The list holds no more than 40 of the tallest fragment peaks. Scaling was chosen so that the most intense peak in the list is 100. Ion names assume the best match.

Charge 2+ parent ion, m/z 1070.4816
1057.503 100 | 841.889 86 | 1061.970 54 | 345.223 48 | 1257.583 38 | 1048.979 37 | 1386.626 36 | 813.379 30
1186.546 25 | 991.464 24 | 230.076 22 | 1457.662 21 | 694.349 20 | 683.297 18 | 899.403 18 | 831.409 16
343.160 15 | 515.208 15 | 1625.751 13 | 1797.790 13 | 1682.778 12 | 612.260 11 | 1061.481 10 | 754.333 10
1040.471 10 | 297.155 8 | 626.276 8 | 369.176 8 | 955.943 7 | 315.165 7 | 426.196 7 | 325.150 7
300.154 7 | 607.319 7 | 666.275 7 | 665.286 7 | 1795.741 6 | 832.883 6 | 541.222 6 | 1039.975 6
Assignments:
345.223  y3 +GLR
607.319  y5 +FD
694.349  y6 +S
831.409  y7 +H
1057.503  y9 +PE
1186.546  y10 +E
1257.583  y11 +A
1386.626  y12 +E
1457.662  y13 +A
1625.751  y15 +PA
813.379  y15^2
1682.778  y16 +G
841.889  y16^2
1797.790  y17 +D
899.403  y17^2
955.943  y18^2 +L
991.464  y19^2 +A
230.076  b2 +(carb)-DA
343.160  b3 +L
515.208  b5 +DG
612.260  b6 +P
683.297  b7 +A
754.333  b8 +A
1795.741  b17
1040.471  y9-NH3
832.883  y16-H2O^2
325.150  b3-H2O
665.286  b7-H2O
315.165  a3
1061.481  prec-H2O^2
1061.970  prec-NH3^2
297.155  internal-GPAA
300.154  internal-ALD
369.176  internal-PAAE
Putative IDs:
- (carb)-DALDGPAAEAEPEHSFDGLR | 0.99
Chemical formula: C90H134N26O35
Theoretical neutral mass: 2138.9505 Da
Precursor error: -0.9 ppm
Matched intensity: 91%
Bond coverage: 15 of 19
Measured neutral mass: 2138.949 Da
Order not fixed by the main ion series: P12-E13, F16-D17, G18-R20

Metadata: Organism of origin: Homo sapiens. Sample details: strain: BT-474; material: cultured breast cancer cells; extract: full proteome, hydrophilic strong anion exchange fractionation; fraction: 23. Enzyme: trypsin. Fragmentation = HCD.